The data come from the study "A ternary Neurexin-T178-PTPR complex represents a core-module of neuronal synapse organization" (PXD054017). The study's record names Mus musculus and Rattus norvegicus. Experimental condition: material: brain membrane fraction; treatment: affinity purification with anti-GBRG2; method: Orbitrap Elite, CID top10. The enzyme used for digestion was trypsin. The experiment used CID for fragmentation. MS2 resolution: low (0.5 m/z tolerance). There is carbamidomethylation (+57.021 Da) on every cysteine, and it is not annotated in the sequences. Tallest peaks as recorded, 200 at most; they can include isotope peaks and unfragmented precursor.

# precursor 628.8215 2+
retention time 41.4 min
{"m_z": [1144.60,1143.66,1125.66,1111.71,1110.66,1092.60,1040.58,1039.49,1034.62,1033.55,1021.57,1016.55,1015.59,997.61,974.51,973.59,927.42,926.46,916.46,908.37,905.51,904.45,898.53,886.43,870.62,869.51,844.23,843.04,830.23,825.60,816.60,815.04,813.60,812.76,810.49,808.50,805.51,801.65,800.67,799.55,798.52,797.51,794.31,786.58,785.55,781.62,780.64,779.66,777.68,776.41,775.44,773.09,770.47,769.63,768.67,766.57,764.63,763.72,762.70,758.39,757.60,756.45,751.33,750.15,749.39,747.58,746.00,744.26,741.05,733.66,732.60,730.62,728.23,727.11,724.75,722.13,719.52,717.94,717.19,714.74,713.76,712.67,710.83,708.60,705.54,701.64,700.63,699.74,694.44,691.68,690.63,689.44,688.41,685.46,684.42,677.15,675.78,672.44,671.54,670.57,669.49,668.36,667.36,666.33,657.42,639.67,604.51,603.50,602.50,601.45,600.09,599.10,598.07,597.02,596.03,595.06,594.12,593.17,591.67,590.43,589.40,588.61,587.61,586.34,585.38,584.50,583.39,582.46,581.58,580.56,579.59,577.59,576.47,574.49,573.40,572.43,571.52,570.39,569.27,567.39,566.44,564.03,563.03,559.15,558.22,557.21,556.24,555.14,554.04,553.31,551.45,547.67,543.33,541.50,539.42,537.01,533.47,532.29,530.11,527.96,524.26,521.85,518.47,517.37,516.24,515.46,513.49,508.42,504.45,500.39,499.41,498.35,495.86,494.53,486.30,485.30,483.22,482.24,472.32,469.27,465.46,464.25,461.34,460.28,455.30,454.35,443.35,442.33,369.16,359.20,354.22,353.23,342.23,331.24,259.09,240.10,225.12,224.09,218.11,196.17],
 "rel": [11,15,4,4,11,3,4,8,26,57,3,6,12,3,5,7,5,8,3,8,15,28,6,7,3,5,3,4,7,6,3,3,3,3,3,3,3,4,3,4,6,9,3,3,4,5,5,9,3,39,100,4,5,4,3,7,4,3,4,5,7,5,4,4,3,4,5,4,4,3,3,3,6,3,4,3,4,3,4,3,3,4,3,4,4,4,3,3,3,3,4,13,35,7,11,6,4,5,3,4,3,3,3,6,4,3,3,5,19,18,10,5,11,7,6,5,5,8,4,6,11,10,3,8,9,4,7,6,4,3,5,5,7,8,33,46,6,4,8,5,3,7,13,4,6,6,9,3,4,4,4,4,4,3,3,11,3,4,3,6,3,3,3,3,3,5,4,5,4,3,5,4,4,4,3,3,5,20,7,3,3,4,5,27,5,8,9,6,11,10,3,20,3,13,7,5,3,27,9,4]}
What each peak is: no ion series assigned
Peptide candidates: unidentified
Precursor neutral mass: 1255.628 Da